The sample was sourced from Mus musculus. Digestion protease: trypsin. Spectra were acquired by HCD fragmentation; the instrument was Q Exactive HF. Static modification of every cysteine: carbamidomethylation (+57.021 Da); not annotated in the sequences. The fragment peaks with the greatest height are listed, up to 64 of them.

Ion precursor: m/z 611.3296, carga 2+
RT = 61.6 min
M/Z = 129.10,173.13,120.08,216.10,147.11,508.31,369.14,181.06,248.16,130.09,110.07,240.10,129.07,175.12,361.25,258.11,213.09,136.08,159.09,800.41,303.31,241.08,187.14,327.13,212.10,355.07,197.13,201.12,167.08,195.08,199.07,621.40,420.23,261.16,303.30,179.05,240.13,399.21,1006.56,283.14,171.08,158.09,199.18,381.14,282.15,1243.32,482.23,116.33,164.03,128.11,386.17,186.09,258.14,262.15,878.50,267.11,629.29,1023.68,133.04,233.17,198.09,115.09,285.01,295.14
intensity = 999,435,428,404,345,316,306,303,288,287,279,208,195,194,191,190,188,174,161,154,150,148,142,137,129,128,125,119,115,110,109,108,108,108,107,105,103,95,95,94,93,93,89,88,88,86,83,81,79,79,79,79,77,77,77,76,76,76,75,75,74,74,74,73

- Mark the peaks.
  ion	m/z
imm F	120.08
y1-H2O	129.10
y1-NH3	130.09
y1	147.11
b2-H2O	198.09
b2-NH3	199.07
b2	216.10
y2	248.16
b3-NH3	327.13
y3	361.25
int. QQE	386.17
y4	508.31
y5	621.40
y7	878.50
y8	1006.56

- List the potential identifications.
  SQQEQLFLTK (confidence 99%)

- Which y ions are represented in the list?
  y1, y2, y3, y4, y5, y7 and y8.